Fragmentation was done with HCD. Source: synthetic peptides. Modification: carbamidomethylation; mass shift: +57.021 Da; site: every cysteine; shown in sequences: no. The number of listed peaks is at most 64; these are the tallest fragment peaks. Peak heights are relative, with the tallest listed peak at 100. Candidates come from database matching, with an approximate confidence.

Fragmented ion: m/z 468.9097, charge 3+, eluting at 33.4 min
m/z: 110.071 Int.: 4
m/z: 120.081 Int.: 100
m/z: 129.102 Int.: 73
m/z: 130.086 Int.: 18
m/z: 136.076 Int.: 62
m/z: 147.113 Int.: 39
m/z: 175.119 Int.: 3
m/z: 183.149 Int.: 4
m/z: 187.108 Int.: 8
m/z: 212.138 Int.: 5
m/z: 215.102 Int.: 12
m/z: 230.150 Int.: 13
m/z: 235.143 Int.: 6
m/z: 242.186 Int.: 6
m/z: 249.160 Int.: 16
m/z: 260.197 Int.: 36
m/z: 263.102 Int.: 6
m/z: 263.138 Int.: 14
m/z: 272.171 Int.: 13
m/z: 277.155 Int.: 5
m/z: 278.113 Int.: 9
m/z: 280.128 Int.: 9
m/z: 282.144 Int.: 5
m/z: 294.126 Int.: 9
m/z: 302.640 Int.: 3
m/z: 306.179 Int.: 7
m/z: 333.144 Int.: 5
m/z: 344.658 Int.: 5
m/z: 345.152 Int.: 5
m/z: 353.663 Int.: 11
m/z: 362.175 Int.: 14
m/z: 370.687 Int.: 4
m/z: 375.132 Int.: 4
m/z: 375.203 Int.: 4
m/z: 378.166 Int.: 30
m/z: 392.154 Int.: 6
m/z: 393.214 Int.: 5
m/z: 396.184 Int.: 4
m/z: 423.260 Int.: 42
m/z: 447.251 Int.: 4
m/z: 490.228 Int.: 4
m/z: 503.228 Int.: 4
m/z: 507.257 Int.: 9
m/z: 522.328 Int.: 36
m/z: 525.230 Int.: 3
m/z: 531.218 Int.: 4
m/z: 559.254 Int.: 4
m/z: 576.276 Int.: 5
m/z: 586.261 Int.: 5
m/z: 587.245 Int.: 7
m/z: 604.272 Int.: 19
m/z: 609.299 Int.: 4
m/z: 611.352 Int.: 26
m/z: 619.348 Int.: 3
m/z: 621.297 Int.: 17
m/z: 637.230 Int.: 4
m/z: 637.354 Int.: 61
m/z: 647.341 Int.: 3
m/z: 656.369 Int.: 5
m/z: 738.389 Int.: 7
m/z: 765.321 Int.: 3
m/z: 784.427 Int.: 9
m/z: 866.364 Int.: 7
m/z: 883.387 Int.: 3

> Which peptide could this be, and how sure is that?
TKYNNFDVYIK, probability 0.99

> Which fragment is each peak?
- 147.113: y1
- 260.197: y2
- 423.260: y3
- 522.328: y4
- 637.354: y5
- 784.427: y6
- 230.150: b2
- 393.214: b3
- 507.257: b4
- 621.297: b5
- 883.387: b7
- 129.102: y1-H2O
- 130.086: y1-NH3
- 242.186: y2-H2O
- 619.348: y5-H2O
- 212.138: b2-H2O
- 375.203: b3-H2O
- 490.228: b4-NH3
- 604.272: b5-NH3
- 302.640: b5-NH3(2+)
- 866.364: b7-NH3
- 187.108: int. DV-CO
- 215.102: int. DV
- 235.143: int. VY-CO
- 249.160: int. YI-CO
- 263.102: int. FD
- 263.138: int. VY
- 277.155: int. YI
- 278.113: int. YN
- 378.166: int. DVY
- 392.154: int. YNN
- 120.081: imm F
- 136.076: imm Y

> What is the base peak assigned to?
The ion observed at m/z 120.081 is imm F. It represents the immonium ion of phenylalanine.

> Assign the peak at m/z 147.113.
The annotation at m/z 147.113 is y1, which stands for the last residue (K), charge 1+.